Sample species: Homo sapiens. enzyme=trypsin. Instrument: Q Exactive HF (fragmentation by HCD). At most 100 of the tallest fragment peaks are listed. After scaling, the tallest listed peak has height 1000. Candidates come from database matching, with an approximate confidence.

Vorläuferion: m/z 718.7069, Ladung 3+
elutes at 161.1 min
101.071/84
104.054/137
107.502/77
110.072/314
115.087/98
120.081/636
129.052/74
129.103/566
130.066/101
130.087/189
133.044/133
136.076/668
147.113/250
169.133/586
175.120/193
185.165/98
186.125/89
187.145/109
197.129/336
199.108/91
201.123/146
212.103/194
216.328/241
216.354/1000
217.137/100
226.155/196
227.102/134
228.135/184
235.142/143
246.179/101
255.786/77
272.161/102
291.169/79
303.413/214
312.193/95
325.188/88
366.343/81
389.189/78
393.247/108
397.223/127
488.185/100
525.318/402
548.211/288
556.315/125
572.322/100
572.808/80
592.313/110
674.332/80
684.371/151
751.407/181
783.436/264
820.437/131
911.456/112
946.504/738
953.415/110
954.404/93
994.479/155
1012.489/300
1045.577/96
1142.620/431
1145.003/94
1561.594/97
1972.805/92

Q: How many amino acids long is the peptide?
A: Peptide length = 17 residues.

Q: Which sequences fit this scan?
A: KPWLPEC[Carbamidomethyl]TPVYVQYFVK
Est. probability: 0.99

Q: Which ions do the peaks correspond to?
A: 101.071 is imm Q, 120.081 is imm F, 129.103 is y1-H2O, 130.087 is y1-NH3, 133.044 is imm C(cam), 136.076 is imm Y, 147.113 is y1, 197.129 is y3^2, 199.108 is TP internal, 226.155 is b2, 227.102 is PE internal, 228.135 is VQ internal, 246.179 is y2, 393.247 is y3, 397.223 is PWL internal, 488.185 is PEC[Carbamidomethyl]T internal, 525.318 is b4, 556.315 is y4, 684.371 is y5, 751.407 is b6, 783.436 is y6, 911.456 is b7, 946.504 is y7, 994.479 is b8-H2O, 1012.489 is b8, 1045.577 is y8, 1142.620 is y9